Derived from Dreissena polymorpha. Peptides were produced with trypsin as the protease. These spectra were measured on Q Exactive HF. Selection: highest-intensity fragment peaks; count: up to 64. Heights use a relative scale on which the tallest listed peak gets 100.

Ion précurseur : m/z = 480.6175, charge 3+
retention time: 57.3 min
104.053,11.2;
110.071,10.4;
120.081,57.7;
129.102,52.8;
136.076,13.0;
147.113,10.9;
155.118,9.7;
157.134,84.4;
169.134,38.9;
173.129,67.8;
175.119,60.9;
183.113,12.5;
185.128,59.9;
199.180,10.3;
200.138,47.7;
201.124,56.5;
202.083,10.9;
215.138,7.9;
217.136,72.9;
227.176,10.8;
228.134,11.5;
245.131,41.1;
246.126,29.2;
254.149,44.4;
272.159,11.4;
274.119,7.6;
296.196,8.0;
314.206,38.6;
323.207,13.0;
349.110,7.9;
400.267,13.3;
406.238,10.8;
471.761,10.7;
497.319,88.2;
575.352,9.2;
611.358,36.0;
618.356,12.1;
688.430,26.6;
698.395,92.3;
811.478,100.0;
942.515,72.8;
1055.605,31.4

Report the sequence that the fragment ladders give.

With m/z 480.6175 and charge 3+, the precursor has a neutral mass of 1438.831 Da.

y series, C-terminal residue first, counted from water plus a proton (19.018):
y1 175.119: +156.101 = R
y3 400.267: +225.148 = a mass that would fit K + P
y4 497.319: +97.052 = P
y5 611.358: +114.039 = N
y6 698.395: +87.037 = S
y7 811.478: +113.083 = L/I
y8 942.515: +131.037 = M
y9 1055.605: +113.090 = L/I
Last y -> MH+ (whole peptide): 384.23 = a gap (residues unknown)

b ions in order from the N-terminus, measured from a proton (1.007):
b2 185.128: +184.121 = a mass that would fit A + L/I
b3 272.159: +87.031 = S

b 272.159 plus y 1055.605 differs from the neutral mass plus two protons by 113.08 = L/I

Result: (184.121 Da)SLLMLSNP(225.148 Da)R, incomplete where a mass is shown. Mass does not tell L from I, so L stands for either.

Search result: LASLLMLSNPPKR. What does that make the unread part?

Gap 184.121 -> LA (184.121)
Gap 225.148 -> PK (225.148)
Whole peptide: calculated 1438.833 Da, measured 1438.831.

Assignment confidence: 0.99
Interpreted peaks:
y1+ +R 175.119
y3+ +PK 400.267
y4+ +P 497.319
y5+ +N 611.358
y6+ +S 698.395
y7+ +L 811.478
y7++ 406.238
y8+ +M 942.515
y8++ 471.761
y9+ +L 1055.605
b2+ +LA 185.128
b3+ +S 272.159
b3-H2O+ 254.149
a2+ 157.134
int SL-CO 173.129
int SL-H2O 183.113
int LL-CO 199.180
int SL 201.124
int SN 202.083
int LM-CO 217.136
int LL 227.176
int LM 245.131
int SLL-H2O 296.196
int SLL 314.206
int PPK 323.207
Imm-M 104.053